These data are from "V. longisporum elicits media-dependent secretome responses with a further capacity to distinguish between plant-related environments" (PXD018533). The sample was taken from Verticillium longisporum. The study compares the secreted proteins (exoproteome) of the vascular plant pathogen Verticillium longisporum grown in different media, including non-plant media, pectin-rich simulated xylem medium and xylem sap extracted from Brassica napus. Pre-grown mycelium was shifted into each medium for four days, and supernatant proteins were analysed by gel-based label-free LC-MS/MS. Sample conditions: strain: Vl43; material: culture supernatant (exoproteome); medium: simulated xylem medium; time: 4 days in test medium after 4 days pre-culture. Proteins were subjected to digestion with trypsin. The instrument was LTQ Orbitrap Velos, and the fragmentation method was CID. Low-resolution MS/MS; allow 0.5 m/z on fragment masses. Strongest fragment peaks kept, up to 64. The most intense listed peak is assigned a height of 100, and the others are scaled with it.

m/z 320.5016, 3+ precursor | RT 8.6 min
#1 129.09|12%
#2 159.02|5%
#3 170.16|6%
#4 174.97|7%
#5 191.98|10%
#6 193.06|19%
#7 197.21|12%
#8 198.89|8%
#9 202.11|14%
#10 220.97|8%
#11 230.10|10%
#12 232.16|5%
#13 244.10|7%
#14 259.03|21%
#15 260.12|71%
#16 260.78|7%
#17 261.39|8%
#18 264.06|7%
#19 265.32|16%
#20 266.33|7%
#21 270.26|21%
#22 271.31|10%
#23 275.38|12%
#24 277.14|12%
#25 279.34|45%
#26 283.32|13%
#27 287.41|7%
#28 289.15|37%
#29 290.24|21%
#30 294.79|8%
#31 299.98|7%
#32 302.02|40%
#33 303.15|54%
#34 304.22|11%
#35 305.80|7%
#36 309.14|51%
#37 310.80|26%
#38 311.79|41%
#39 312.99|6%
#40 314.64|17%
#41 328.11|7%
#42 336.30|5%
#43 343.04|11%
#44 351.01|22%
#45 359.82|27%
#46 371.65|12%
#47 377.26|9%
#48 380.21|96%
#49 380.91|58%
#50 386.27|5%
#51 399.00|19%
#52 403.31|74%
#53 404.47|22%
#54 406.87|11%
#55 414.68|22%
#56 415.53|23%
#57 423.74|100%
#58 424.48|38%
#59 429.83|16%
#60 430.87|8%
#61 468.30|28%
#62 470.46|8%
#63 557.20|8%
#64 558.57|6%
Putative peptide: IKDAENNR (prob. 0.99)
PTMs: none
Molecular formula: C38H66N14O15
Precursor error: -0.2 ppm
Cleavages seen: 6 of 7
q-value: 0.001
Order taken from the database: A4-E5
Peak assignments: y1 at 174.97, y2 at 289.15, y3 at 403.31, y5²⁺ at 302.02, y6²⁺ at 359.82, y7²⁺ at 423.74, b5 at 557.20, b5²⁺ at 279.34, b6²⁺ at 336.30, y3-NH3 at 386.27, p-H2O³⁺ at 314.64, y3+i at 404.47